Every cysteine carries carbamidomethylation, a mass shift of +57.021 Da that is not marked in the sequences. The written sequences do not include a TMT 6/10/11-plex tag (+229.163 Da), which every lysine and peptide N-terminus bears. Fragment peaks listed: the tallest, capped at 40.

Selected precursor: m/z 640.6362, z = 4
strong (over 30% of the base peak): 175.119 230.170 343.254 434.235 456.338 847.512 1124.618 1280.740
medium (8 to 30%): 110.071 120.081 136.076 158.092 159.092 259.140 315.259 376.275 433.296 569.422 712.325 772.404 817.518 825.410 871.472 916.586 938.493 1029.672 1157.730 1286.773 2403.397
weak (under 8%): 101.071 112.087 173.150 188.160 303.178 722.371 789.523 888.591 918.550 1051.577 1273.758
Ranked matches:
#1 TKEVIQEWNLTNIKR, probable
PTMs: only the fixed ones; Chemical formula: C107[13C]12H198N27[15N]3O31; Matched intensity: 33%; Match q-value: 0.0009; Protein's organism: Homo sapiens; Precursor neutral mass: 2558.516 Da
What each peak is:
101.071 Imm-Q
112.087 Imm-R-NH3
158.092 y1-NH3
159.092 Imm-W
175.119 y1
230.170 cleaved tag
789.523 a3
817.518 b3
888.591 a4
916.586 b4
1029.672 b5
1157.730 b6
1273.758 y8
1286.773 b7

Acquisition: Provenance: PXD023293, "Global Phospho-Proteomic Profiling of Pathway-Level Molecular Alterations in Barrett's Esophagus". Sample from Homo sapiens. Digestion enzyme: trypsin. Run on Q Exactive HF-X. Fragment peaks have been charge-reduced to 1+ wherever their charge could be determined.